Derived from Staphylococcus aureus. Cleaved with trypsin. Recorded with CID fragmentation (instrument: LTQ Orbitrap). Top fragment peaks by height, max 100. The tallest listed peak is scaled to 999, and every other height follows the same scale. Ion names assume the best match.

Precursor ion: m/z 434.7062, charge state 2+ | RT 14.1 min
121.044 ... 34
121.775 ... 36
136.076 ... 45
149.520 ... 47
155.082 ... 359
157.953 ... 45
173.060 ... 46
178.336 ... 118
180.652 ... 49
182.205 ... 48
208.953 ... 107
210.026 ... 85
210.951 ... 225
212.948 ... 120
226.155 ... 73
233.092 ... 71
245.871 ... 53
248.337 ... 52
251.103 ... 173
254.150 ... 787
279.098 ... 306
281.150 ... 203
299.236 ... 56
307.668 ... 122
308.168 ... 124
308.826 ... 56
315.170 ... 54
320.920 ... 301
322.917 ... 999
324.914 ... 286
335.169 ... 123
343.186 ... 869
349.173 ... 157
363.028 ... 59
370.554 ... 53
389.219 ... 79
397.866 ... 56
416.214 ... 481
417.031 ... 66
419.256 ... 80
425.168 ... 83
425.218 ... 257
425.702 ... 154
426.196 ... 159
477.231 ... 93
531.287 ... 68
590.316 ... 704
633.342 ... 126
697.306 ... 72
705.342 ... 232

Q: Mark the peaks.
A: 349.173 y3 | 477.231 y4 | 590.316 y5 | 705.342 y6 | 279.098 b2 | 251.103 a2 | 425.702 precursor-18^2 | 426.196 precursor-17^2 | 136.076 Y immonium

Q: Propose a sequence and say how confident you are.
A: YDLQSDK
Match confidence: 90%

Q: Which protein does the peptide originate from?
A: GTP pyrophosphokinase (relA, P0A0F0), residues 395 to 401 (shared; other genes: 11).